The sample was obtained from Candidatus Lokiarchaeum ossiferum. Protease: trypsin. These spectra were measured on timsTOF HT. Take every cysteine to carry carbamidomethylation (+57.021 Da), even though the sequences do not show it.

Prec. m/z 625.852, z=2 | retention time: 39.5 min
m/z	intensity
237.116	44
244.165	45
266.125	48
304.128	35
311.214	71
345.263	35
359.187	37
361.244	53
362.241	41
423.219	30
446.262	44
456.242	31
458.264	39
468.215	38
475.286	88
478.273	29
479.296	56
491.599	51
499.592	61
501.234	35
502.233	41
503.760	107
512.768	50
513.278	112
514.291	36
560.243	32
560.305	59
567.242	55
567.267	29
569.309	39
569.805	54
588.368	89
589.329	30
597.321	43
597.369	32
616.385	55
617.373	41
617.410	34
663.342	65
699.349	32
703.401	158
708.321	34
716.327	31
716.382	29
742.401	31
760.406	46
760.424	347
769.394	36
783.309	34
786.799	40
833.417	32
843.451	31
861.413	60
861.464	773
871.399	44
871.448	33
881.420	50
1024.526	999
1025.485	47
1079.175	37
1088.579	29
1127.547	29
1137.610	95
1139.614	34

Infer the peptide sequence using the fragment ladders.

Precursor at m/z 625.852 and 2+, hence neutral mass 1249.689 Da.

The y-ion series, read from the C-terminus, with a start of 19.018 (water plus a proton):
y? 361.244: +342.226 = a stretch of undetermined residues
y? 475.286: +114.042 = N
y? 588.368: +113.082 = L/I
y? 703.401: +115.033 = D
y? 760.424: +57.023 = G
y? 861.464: +101.040 = T
y? 1024.526: +163.062 = Y
y? 1137.610: +113.084 = L/I
Step from the last y ion to MH+: 113.09 = L/I

Together the steps give LLYTGDLN[342.226 Da], with each open stretch written as its mass. I and L are not distinguished.

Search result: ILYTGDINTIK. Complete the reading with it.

342.226 = TIK (calculated 342.227)
The whole peptide comes to 1249.692 Da, against 1249.689 measured.

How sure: 0.99
Fragment matches:
y3	361.244
y4	475.286
y5	588.368
y6	703.401
y7	760.424
y8	861.464
y9	1024.526
y9^2+	512.768
y10	1137.610
y10^2+	569.309
y4-17	458.264
y7-18	742.401
y8-18	843.451
y9-18^2+	503.760
y10-18^2+	560.305
a3	362.241